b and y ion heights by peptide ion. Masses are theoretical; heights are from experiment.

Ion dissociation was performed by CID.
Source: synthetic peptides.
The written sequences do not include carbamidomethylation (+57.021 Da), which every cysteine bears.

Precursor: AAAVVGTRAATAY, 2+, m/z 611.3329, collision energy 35
182.081	6	y(1)+
214.119	4	b(3)+
253.118	17	y(2)+
313.187	15	b(4)+
354.166	36	y(3)+
412.255	17	b(5)+
425.203	9	y(4)+
434.754	8	b(10)++
469.277	6	b(6)+
485.277	38	b(11)++
496.240	13	y(5)+
504.777	4	y(10)++
520.796	51	b(12)++
540.296	13	y(11)++
570.325	8	b(7)+
652.341	6	y(6)+
726.426	19	b(8)+
753.389	15	y(7)+
797.463	23	b(9)+
810.410	45	y(8)+
868.500	100	b(10)+
909.479	26	y(9)+
969.548	43	b(11)+
1040.585	11	b(12)+

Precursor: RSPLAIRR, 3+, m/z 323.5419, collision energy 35
166.114	3	y(2)++
171.100	11	b(3)++
175.119	74	y(1)+
222.656	9	y(3)++
227.642	7	b(4)++
244.140	26	b(2)+
258.174	12	y(4)++
263.161	3	b(5)++
314.716	26	y(5)++
331.220	7	y(2)+
341.193	11	b(3)+
363.243	46	y(6)++
397.753	96	b(7)++
406.759	100	y(7)++
444.304	16	y(3)+
454.277	38	b(4)+
515.341	8	y(4)+
525.314	20	b(5)+
638.398	7	b(6)+

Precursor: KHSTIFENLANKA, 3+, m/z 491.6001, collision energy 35
218.150	7	y(2)+
227.624	3	b(4)++
258.661	4	y(5)++
266.161	6	b(2)+
284.166	8	b(5)++
315.682	8	y(6)++
332.193	17	y(3)+
353.193	5	b(3)+
357.700	16	b(6)++
380.203	4	y(7)++
403.230	100	y(4)+
422.222	43	b(7)++
453.738	16	y(8)++
454.241	19	b(4)+
479.243	46	b(8)++
510.280	4	y(9)++
516.314	26	y(5)+
535.785	58	b(9)++
560.803	4	y(10)++
567.325	20	b(5)+
571.304	36	b(10)++
604.320	5	y(11)++
628.325	15	b(11)++
630.357	40	y(6)+
672.849	10	y(12)++
692.373	40	b(12)++
714.393	10	b(6)+
759.400	11	y(7)+
843.436	10	b(7)+
906.468	7	y(8)+
957.479	5	b(8)+

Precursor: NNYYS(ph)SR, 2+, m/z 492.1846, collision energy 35
175.119	13	y(1)+
229.093	46	b(2)+
262.151	5	y(2)+
378.142	10	y(5)++
392.156	77	b(3)+
429.149	30	y(3)+
435.163	100	y(6)++
555.220	16	b(4)+
592.213	86	y(4)+
722.218	4	b(5)+
755.276	75	y(5)+
809.250	7	b(6)+

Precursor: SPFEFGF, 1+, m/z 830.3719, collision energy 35
332.160	17	b(3)+
370.176	10	y(3)+
461.203	75	b(4)+
499.219	7	y(4)+
608.271	100	b(5)+
646.287	9	y(5)+
665.293	49	b(6)+
743.340	5	y(6)+

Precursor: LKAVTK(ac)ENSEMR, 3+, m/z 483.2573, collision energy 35
175.119	5	y(1)+
218.105	1	y(3)++
242.186	17	b(2)+
261.621	4	y(4)++
306.159	23	y(2)+
313.223	3	b(3)+
318.642	10	y(5)++
342.226	27	b(6)++
383.163	3	y(6)++
406.747	51	b(7)++
412.292	47	b(4)+
435.202	27	y(3)+
463.769	53	b(8)++
468.216	29	y(7)++
507.285	17	b(9)++
513.340	21	b(5)+
518.740	100	y(8)++
522.234	48	y(4)+
568.274	3	y(9)++
571.806	9	b(10)++
603.793	31	y(10)++
636.277	48	y(5)+
637.326	14	b(11)++
667.840	6	y(11)++
683.445	13	b(6)+
765.320	20	y(6)+
812.488	14	b(7)+
926.531	2	b(8)+

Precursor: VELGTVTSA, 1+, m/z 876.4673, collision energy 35
278.135	3	y(3)+
342.202	6	b(3)+
399.224	4	b(4)+
478.251	4	y(5)+
500.271	21	b(5)+
535.272	13	y(6)+
599.340	100	b(6)+
648.356	75	y(7)+
700.388	36	b(7)+
777.399	3	y(8)+
787.420	37	b(8)+